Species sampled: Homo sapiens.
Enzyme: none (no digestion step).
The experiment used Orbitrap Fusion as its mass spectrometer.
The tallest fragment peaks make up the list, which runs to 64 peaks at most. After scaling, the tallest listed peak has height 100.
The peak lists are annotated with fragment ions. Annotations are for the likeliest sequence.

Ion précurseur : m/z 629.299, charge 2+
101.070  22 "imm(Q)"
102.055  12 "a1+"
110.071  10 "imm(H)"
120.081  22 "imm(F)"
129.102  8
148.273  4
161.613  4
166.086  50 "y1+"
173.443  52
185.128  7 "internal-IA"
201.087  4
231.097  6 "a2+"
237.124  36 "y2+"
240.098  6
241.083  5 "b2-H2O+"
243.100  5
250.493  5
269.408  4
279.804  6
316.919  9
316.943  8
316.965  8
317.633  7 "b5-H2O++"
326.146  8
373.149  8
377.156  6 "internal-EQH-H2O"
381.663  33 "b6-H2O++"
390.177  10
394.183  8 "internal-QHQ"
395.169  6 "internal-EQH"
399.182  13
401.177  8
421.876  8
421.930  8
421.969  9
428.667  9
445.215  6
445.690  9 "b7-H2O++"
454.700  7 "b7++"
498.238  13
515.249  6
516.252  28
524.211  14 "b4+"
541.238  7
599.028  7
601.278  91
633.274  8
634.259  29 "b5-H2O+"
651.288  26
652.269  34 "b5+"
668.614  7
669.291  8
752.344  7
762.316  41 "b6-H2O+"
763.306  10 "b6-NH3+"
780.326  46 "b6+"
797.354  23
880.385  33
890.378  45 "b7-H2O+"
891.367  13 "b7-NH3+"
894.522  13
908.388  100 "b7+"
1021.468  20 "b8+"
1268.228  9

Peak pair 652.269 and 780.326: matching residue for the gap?
gap=128.057; residue=glutamine (Q); residue mass=128.059

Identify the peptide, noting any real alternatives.
EEQHQQQIAF
Match confidence: 0.99

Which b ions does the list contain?
b4, b5, b6, b7 and b8.

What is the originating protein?
Kinesin-like protein KIF7 (KIF7, Q2M1P5), residues 1112 to 1121.

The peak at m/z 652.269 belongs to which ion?
The peak at m/z 652.269 comes from b5+, that is, the first 5 residues (EEQHQ), charge 1+.

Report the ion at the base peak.
m/z 908.388 is due to b7+, that is, the first 7 residues (EEQHQQQ), charge 1+.